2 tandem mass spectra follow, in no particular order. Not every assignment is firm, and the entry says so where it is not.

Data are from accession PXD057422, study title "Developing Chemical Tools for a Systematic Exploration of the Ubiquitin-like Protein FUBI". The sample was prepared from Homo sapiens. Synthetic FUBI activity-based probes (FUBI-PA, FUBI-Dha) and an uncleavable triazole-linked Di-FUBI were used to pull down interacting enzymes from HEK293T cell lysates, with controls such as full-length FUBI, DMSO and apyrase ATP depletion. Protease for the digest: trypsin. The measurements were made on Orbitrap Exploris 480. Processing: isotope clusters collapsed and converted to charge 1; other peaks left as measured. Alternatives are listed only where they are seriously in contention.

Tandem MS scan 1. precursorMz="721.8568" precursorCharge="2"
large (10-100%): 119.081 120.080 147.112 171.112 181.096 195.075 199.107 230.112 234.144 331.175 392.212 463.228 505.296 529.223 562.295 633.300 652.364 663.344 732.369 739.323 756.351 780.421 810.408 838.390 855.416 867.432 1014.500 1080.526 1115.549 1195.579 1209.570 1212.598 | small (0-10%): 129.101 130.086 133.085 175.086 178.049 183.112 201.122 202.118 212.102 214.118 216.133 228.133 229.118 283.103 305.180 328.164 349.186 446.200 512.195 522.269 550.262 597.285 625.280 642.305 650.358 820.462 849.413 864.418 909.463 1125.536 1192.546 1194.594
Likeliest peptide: not identified

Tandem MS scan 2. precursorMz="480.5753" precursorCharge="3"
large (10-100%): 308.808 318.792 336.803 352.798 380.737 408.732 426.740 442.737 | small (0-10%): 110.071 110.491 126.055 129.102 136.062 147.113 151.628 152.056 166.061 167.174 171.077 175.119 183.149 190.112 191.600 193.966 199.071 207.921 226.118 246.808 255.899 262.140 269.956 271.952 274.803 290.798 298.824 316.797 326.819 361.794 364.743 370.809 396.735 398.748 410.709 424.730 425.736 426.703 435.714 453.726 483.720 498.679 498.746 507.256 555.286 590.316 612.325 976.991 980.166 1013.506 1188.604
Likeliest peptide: ESPLHGTQNTIN[Deamidated]K
Match confidence: weak
Lower-ranked matches: none
Explained peaks:
110.071 → imm(H)
262.140 → y2
507.256 → y9²⁺
129.102 → y1-H2O
147.113 → y1
199.071 → b2-H2O
498.746 → y9-NH3²⁺
612.325 → y11²⁺
590.316 → y5
555.286 → y10-NH3²⁺
1013.506 → y9